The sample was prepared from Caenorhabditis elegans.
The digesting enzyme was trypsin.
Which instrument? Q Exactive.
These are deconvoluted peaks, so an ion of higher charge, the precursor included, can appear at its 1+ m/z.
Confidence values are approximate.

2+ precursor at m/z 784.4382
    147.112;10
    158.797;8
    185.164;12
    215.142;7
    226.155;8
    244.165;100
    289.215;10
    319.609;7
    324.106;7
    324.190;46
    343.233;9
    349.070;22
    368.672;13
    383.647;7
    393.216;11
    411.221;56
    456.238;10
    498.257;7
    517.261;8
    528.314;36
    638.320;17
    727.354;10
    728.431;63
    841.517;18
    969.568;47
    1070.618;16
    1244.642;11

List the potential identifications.
[Gln->pyro-Glu]-QIVSSTGALSLGQVPK, probability 99%

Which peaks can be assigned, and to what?
147.112 is y1 +K | 244.165 is y2 +P | 343.233 is y3 +V | 528.314 is y5 +GQ | 728.431 is y7 +SL | 841.517 is y8 +L | 969.568 is y10 +GA | 1070.618 is y11 +T | 324.190 is b3 +[Gln->pyro-Glu]-QIV | 411.221 is b4 +S | 498.257 is b5 +S | 727.354 is b8 +TGA | 226.155 is y2-H2O | 393.216 is b4-H2O | 638.320 is b7-H2O

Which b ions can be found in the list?
b3, b4, b5 and b8.

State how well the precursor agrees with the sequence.
The m/z calculates to 784.4381, so the error is +0.1 ppm.

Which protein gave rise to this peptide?
Dihydrolipoyl dehydrogenase, mitochondrial (dld-1, O17953), residues 185 to 200.

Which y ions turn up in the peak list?
y1, y2, y3, y5, y7, y8, y10 and y11.